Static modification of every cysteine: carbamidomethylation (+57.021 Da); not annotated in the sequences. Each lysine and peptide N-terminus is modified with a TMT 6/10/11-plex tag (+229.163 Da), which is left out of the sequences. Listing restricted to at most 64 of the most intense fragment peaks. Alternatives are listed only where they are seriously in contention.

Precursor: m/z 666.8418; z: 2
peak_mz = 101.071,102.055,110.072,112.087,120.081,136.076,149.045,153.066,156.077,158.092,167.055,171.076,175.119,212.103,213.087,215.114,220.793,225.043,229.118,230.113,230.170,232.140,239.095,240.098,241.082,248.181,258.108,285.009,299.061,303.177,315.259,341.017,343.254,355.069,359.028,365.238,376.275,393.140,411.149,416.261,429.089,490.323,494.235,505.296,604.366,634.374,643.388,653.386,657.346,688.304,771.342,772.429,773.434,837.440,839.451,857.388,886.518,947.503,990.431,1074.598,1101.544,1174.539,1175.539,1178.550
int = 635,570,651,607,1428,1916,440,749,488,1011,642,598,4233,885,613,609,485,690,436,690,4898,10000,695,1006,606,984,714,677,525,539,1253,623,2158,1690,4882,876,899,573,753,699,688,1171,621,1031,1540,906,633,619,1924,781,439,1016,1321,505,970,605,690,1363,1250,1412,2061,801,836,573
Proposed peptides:
#1 IFYGEFDGR [99%]
PTMs: only the fixed ones
Molecular formula: C60[13C]4H90N13[15N]O17
Calculated monoisotopic mass: 1331.6713 Da
Share of listed intensity explained: 46%
Cleavages seen: 6 of 8
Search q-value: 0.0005
Order not fixed by the main ion series: G4-E5, F6-D7
Labelled peaks: 102.055 is imm. E, 112.087 is imm. R-NH3, 120.081 is imm. F, 136.076 is imm. Y, 158.092 is y1-NH3, 175.119 is y1, 215.114 is y2-NH3, 230.170 is intact tag, 232.140 is y2, 315.259 is a1, 343.254 is b1, 490.323 is b2, 494.235 is y4, 653.386 is b3, 839.451 is b5, 990.431 is y8, 1101.544 is b7

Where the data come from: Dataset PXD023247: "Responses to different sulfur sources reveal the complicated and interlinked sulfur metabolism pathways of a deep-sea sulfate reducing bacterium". Sample: Oceanidesulfovibrio marinus. Conditions of this sample: run type: fraction series; strain: CS1; material: cells. Proteolysis: trypsin. Note that the data were acquired on Q Exactive Plus with HCD fragmentation.